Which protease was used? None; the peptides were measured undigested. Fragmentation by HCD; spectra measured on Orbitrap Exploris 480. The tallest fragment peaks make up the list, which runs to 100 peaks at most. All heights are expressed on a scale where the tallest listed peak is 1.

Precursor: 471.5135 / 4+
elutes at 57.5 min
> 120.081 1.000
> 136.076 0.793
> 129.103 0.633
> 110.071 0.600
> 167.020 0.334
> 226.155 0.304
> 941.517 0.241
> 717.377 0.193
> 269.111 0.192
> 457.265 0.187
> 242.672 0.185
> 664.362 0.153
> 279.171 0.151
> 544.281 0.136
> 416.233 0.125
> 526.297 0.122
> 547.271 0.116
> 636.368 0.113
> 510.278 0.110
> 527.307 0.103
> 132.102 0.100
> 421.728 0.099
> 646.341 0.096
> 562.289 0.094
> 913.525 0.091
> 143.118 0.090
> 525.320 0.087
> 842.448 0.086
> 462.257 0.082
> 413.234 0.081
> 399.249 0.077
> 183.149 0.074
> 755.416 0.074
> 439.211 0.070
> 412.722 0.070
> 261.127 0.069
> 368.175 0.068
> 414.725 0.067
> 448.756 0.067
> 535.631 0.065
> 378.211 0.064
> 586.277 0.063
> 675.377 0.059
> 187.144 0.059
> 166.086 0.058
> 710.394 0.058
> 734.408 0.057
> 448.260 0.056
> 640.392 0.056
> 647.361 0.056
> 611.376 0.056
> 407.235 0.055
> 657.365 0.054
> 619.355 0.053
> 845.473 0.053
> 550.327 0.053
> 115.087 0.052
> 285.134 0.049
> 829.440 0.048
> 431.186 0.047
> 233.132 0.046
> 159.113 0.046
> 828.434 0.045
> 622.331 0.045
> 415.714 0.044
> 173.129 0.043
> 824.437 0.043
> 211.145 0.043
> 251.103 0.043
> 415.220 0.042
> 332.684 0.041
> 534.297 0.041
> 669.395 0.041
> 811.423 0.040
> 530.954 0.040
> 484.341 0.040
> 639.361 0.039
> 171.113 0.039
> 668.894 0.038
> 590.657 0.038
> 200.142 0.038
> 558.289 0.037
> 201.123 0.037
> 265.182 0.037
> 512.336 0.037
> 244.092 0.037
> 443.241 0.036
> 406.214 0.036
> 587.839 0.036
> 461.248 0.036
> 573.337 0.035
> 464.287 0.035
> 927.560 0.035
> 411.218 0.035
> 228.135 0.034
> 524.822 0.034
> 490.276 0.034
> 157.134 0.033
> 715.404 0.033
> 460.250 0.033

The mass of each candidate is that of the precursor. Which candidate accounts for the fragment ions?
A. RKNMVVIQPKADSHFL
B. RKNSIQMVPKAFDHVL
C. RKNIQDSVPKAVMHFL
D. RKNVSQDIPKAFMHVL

C, peptide RKNIQDSVPKAVMHFL.

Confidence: 0.99
Fragment assignments:
immonium H: 110.071
immonium F: 120.081
y1: 132.102
y2: 279.171
internal-VMH: 368.175
b6++: 378.211
b3: 399.249
b7-H2O++: 412.722
b11+++: 413.234
y7-NH3++: 414.725
y11+++: 415.220
y3: 416.233
b7++: 421.728
internal-AVMH: 439.211
b8-H2O++: 462.257
b4: 512.336
b14+++: 535.631
y4: 547.271
b11++: 619.355
y11++: 622.331
b5: 640.392
y5: 646.341
internal-PKAVMH: 664.362
b12++: 668.894
b12++ isotope: 669.395
y6: 717.377
b13++: 734.408
b6: 755.416
b7-H2O: 824.437
b7: 842.448
y7: 845.473
a8: 913.525
b8: 941.517